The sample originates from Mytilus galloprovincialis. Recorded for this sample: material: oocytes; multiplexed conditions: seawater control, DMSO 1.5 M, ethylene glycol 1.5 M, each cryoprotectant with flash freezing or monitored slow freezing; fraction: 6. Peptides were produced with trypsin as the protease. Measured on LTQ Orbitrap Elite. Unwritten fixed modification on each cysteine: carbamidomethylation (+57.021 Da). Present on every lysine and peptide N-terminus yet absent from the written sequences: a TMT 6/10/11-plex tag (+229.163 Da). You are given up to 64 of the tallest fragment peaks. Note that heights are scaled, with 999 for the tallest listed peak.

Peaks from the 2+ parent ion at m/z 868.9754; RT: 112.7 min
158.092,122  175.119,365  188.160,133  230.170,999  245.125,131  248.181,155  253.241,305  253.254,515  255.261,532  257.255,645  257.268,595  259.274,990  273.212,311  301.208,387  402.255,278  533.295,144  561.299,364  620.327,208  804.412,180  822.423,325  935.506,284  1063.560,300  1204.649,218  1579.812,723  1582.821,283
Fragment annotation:
158.092 → y1-17
175.119 → y1
230.170 → intact tag
245.125 → y2-17
273.212 → a1
301.208 → b1
402.255 → b2
533.295 → b3
561.299 → y5
620.327 → b4
804.412 → b6-18
822.423 → b6
935.506 → b7
1063.560 → b8
1204.649 → y11
Likeliest peptide: ATMSTTLQLPTTSR
Certainty: confident
Not ruled out: -
PTMs: only the fixed ones; Precursor mass error: +1.2 ppm; Intensity explained: 49%; Bond coverage: 9 of 13; Neutral mass: 1735.936 Da; Stretches of unproven order: P10-S13